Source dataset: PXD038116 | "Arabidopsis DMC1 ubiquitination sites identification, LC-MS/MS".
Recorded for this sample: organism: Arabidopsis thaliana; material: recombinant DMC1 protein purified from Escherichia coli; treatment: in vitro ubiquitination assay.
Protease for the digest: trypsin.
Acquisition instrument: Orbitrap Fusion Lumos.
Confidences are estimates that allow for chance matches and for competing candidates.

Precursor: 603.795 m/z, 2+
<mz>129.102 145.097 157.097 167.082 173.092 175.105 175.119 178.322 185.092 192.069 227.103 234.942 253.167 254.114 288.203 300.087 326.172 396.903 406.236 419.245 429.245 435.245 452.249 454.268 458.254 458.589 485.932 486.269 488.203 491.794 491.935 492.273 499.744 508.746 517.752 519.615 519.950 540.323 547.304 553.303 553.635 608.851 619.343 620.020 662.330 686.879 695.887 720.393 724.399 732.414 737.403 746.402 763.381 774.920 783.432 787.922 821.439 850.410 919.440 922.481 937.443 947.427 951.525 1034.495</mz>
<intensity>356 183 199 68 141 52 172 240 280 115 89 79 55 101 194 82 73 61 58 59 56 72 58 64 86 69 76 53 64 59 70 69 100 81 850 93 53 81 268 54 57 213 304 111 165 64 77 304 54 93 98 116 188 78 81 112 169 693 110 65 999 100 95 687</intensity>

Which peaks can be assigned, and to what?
{"145.097": "a2", "157.097": "internal PS-28", "167.082": "internal PS-18", "173.092": "b2", "175.119": "y1", "185.092": "internal PS", "288.203": "y2", "419.245": "y3", "488.203": "internal PSSTD", "508.746": "y9-18^2", "517.752": "y9^2", "547.304": "y4", "662.330": "y5", "763.381": "y6", "850.410": "y7", "919.440": "y8-18", "937.443": "y8", "1034.495": "y9"}

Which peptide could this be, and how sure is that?
ATPSSTDQMLR
Probability: 0.99

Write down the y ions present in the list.
y1, y2, y3, y4, y5, y6, y7, y8 and y9.